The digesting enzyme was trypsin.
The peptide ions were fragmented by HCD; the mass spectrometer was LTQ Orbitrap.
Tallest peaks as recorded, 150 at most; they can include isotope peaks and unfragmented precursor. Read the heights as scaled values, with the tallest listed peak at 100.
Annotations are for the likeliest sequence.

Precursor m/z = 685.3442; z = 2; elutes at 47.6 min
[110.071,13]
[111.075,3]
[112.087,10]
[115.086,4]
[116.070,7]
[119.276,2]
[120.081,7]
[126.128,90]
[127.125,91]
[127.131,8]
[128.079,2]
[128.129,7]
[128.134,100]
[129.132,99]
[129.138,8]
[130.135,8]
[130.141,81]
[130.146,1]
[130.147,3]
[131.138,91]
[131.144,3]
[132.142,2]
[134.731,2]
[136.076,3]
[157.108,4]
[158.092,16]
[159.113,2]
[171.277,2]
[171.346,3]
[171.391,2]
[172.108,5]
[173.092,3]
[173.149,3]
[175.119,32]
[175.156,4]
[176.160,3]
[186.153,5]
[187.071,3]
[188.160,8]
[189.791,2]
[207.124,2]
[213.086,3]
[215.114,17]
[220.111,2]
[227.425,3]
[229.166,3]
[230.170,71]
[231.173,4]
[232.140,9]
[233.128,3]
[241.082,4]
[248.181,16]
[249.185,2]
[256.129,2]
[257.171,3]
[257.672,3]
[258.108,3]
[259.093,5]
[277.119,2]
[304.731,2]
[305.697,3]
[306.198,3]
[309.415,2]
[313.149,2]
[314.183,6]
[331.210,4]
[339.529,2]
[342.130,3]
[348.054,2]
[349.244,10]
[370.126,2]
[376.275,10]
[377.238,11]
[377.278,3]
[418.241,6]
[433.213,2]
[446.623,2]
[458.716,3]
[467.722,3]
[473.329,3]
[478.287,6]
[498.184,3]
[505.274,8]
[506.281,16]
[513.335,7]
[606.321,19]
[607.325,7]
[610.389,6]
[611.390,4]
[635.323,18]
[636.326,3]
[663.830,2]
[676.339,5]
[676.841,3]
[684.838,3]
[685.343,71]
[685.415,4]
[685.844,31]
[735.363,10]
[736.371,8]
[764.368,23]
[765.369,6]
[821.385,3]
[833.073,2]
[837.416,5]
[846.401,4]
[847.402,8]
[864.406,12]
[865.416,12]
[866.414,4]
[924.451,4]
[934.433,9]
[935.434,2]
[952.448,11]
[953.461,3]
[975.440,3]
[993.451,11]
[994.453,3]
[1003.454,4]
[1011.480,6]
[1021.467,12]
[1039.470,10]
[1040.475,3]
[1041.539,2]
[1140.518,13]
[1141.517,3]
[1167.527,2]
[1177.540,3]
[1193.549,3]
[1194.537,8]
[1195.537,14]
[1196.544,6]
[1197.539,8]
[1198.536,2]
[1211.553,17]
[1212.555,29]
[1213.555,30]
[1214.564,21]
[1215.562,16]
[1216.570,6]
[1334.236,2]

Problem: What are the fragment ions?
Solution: 112.087 R-NH3 immonium, 120.081 F immonium, 126.128 tag reporter, 127.125 tag reporter, 127.131 tag reporter, 128.129 tag reporter, 128.134 tag reporter, 129.132 tag reporter, 129.138 tag reporter, 130.135 tag reporter, 130.141 tag reporter, 130.146 tag reporter, 130.147 tag reporter, 131.138 tag reporter, 131.144 tag reporter, 132.142 tag reporter+i, 157.108 y1-H2O, 158.092 y1-NH3, 175.119 y1, 215.114 y2-NH3, 230.170 whole tag, 231.173 whole tag+i, 232.140 y2, 241.082 internal EE-H2O, 259.093 internal EE, 314.183 y3-NH3, 331.210 y3, 349.244 a1, 377.238 b1, 418.241 y4, 478.287 a2, 505.274 y5, 506.281 b2, 606.321 y6, 607.325 y6+i, 635.323 b3, 636.326 b3+i, 676.339 p-H2O²⁺, 676.841 p-H2O²⁺+i, 685.343 p²⁺, 685.844 p²⁺+i, 735.363 y7, 736.371 a4, 764.368 b4, 765.369 b4+i, 846.401 y8-H2O, 847.402 b5-H2O, 864.406 y8, 865.416 y8+i, 866.414 y8+2i, 924.451 a6, 934.433 b6-H2O, 935.434 b6-H2O+i, 952.448 b6, 975.440 y9-H2O, 993.451 y9, 994.453 y9+i, 1011.480 a7, 1021.467 b7-H2O, 1039.470 b7, 1040.475 b7+i

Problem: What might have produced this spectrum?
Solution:
* (tmt)-FEEETSSVGR | 0.99

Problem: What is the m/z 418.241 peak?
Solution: The ion at m/z 418.241 is y4, corresponding to the last 4 residues (SVGR), charge 1+.

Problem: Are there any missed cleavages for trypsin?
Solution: Zero.

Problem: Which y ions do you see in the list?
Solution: y1, y2, y3, y4, y5, y6, y7, y8 and y9.

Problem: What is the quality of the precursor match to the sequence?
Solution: Against the calculated m/z of 685.3435, the error is +1.0 ppm.